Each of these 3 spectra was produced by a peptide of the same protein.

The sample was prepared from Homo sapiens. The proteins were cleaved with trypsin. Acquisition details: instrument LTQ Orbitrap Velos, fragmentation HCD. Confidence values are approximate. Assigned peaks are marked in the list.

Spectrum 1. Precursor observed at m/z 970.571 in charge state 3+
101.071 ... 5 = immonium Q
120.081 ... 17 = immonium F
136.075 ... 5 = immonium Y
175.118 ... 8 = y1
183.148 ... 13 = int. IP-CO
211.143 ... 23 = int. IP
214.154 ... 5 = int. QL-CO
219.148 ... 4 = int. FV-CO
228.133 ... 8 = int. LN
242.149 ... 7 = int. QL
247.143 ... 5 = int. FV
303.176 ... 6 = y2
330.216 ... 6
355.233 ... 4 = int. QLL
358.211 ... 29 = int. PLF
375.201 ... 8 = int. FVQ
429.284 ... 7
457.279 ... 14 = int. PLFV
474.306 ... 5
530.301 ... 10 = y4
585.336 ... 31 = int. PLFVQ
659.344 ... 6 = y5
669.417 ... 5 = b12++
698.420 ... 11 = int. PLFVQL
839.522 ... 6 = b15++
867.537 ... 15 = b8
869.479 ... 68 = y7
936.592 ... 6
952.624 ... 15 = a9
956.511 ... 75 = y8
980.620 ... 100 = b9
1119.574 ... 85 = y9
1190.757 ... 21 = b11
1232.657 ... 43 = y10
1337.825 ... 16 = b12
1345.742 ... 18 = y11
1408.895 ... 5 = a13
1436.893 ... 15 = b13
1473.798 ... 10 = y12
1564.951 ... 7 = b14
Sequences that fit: {"IVIRGLNTIPLFVQLLYSPIENIQR": "99%"}

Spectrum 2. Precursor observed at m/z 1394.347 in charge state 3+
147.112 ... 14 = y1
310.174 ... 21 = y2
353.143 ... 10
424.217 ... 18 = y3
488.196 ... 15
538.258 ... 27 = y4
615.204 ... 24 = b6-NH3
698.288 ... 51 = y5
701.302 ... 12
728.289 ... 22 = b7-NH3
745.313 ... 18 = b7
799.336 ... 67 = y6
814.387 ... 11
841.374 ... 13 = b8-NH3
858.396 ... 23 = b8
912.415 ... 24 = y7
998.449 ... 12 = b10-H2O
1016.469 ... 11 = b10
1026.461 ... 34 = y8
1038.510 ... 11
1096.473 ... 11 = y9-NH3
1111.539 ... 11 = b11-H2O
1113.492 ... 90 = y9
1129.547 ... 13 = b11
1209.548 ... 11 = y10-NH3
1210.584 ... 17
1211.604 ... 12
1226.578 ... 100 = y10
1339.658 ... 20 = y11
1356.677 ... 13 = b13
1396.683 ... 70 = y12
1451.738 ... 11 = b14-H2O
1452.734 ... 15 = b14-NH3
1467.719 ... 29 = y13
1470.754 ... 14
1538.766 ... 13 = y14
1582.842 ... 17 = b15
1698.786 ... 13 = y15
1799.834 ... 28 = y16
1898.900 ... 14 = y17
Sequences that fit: {"QEGMEGLLGTLVQLLGSDDINVVTC(cam)AAGILSNLTC(cam)NNYK": "90%"}

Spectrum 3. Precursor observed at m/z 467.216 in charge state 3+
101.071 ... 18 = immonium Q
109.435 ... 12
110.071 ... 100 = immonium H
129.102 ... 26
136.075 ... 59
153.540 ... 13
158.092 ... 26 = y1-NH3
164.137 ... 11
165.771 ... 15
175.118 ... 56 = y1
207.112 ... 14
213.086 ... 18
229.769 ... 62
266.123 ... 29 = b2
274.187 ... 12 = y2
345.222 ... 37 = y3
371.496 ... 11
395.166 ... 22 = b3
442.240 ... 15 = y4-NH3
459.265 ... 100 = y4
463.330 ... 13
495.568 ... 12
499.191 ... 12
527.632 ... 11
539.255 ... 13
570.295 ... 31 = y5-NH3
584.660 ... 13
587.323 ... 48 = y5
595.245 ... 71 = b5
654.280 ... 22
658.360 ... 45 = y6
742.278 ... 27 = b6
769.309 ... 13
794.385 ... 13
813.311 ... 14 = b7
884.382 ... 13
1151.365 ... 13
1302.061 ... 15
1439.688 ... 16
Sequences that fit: {"HQEAEM(ox)AQNAVR": "99%"}

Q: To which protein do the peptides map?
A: Catenin beta-1 (CTNNB1, P35222).

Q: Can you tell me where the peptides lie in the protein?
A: QEGMEGLLGTLVQLLGSDDINVVTCAAGILSNLTCNNYK (395-433), HQEAEMAQNAVR (475-486), IVIRGLNTIPLFVQLLYSPIENIQR (588-612).

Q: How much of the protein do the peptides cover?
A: Coverage = 76/781 residues = 10%.